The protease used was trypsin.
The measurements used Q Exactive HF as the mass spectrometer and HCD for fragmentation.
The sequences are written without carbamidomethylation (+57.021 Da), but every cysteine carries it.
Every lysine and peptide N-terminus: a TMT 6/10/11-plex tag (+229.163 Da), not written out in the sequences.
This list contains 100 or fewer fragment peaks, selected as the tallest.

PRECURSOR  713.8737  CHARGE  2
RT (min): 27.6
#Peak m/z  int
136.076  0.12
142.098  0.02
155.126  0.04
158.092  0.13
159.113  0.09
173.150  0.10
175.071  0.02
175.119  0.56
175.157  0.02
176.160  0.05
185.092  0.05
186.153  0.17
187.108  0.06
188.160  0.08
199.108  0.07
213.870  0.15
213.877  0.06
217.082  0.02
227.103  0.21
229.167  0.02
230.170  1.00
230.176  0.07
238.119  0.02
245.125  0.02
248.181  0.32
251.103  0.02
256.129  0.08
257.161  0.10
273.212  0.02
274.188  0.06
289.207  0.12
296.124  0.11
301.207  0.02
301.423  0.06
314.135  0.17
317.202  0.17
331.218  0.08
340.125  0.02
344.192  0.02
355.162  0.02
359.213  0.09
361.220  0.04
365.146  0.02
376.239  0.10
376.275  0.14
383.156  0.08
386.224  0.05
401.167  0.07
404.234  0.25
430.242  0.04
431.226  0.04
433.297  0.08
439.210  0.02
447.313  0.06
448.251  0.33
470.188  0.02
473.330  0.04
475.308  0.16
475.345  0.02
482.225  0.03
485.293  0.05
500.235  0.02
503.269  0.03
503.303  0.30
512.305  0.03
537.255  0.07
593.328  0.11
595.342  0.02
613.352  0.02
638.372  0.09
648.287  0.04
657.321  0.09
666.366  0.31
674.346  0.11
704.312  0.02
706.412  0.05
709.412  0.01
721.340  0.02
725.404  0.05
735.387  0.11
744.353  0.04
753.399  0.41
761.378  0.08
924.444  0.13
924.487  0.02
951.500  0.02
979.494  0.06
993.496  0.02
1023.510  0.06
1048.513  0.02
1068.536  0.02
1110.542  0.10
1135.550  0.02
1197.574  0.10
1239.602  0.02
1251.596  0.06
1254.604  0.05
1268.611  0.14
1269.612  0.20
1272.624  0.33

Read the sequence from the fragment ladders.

The precursor appears at m/z 713.8737 with charge 2+; its neutral mass is 1425.733 Da.

From a start of water plus a proton (19.018), the y ions read from the C-terminal end:
y1 175.119: +156.101 = R
y2 274.188: +99.069 = V
y3 361.220: +87.032 = S
y4 448.251: +87.031 = S
y6 674.346: +226.095 = a gap, perhaps E + P
y7 761.378: +87.032 = S
y8 924.444: +163.066 = Y
y9 1023.510: +99.066 = V
y10 1110.542: +87.032 = S
Delta mass, final y ion to intact peptide (MH+): 316.20 = S with the terminal +229.16

Here is the b series, read from the N-terminus and starting from a proton (1.007):
b1 317.202: +316.195 = S with the terminal +229.16
b2 404.234: +87.032 = S
b3 503.303: +99.069 = V
b4 666.366: +163.063 = Y
b5 753.399: +87.033 = S
b7 979.494: +226.095 = a gap, perhaps E + P

The steps fix SSVYS[gap 226.095]SSVR, where a mass stands for residues that they leave open.

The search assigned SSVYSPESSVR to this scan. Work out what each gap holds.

226.095 = PE (calculated 226.095)
The peptide's calculated mass is 1425.730 Da.

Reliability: very strong
Interpreted peaks: 230.170 cleaved tag | 175.119 y1 | 753.399 b5 | 448.251 y4 | 666.366 b4 | 503.303 b3 | 404.234 b2 | 227.103 PE internal | 317.202 b1 | 314.135 SPE internal | 475.308 a3 | 158.092 y1-17 | 924.444 y8 | 136.076 imm(Y) | 289.207 a1 | 735.387 b5-18 | 296.124 SPE-18 internal | 674.346 y6 | 1110.542 y10 | 257.161 y2-17 | 376.239 a2 | 159.113 SV-28 internal | 638.372 a4 | 657.321 y6-17 | 761.378 y7 | 401.167 SPES internal | 199.108 PE-28 internal | 274.188 y2 | 979.494 b7 | 187.108 SV internal | 1023.510 y9 | 185.092 SP internal | 485.293 b3-18 | 386.224 b2-18 | 725.404 a5 | 744.353 y7-17 | 431.226 y4-17 | 361.220 y3 | 430.242 y4-18 | 251.103 YS internal | 951.500 a7 | 500.235 PESSV internal | 344.192 y3-17 | 1135.550 b9-18 | 217.082 ES internal | 175.071 SS internal | 1048.513 b8-18